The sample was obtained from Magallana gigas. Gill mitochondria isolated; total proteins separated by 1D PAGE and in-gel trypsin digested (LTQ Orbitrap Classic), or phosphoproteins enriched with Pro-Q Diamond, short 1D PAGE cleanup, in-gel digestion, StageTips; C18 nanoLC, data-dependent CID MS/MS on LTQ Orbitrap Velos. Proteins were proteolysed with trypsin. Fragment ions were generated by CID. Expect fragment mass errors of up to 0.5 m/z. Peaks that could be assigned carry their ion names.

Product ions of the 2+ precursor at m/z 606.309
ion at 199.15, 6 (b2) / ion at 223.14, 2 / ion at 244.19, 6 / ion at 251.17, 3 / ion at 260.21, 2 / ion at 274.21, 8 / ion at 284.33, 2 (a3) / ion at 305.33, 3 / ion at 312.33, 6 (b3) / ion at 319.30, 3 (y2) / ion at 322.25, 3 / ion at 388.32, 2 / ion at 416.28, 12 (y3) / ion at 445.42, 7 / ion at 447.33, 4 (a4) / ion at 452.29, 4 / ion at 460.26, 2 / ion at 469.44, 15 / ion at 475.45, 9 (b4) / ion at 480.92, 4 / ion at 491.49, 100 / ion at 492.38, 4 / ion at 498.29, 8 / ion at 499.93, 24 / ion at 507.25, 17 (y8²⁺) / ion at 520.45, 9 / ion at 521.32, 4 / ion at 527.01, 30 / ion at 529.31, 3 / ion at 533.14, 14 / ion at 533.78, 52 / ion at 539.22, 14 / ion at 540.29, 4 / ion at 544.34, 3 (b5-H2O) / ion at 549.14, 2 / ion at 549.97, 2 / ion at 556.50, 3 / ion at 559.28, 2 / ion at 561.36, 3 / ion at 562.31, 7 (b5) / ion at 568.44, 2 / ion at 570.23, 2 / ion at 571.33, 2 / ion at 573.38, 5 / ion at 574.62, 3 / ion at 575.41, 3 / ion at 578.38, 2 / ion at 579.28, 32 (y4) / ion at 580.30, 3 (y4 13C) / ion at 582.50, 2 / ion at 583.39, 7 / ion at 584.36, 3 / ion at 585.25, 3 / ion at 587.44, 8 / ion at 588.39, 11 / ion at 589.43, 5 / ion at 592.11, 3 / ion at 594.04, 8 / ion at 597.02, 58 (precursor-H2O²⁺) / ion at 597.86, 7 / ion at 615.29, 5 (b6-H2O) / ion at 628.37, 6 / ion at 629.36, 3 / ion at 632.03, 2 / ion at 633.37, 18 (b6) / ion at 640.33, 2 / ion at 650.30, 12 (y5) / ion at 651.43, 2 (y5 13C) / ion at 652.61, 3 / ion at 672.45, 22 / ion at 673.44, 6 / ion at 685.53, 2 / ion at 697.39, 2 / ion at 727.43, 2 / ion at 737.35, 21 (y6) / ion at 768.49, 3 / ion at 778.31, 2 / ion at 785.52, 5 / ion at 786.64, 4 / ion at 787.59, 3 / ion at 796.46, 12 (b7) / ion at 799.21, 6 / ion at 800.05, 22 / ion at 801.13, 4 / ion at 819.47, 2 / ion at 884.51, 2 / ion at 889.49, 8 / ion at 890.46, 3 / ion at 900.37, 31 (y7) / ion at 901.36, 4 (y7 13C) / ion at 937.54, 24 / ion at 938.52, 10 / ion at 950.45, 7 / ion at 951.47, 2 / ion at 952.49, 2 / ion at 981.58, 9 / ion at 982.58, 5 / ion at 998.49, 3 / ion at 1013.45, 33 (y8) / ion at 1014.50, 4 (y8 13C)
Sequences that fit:
* VVIYSAYPHY	0.99
Molecular formula: C60H82N12O15; Theoretical neutral mass: 1210.6023 Da; Matched intensity: 34%; Cleavages seen: 7 of 9; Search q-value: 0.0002; Source protein: Proline-rich transmembrane protein 1 (A0A8W8JIL2); Location: 199-208; Protein's organism: Magallana gigas; Precursor neutral mass: 1210.603 Da; Order taken from the database: H9-Y10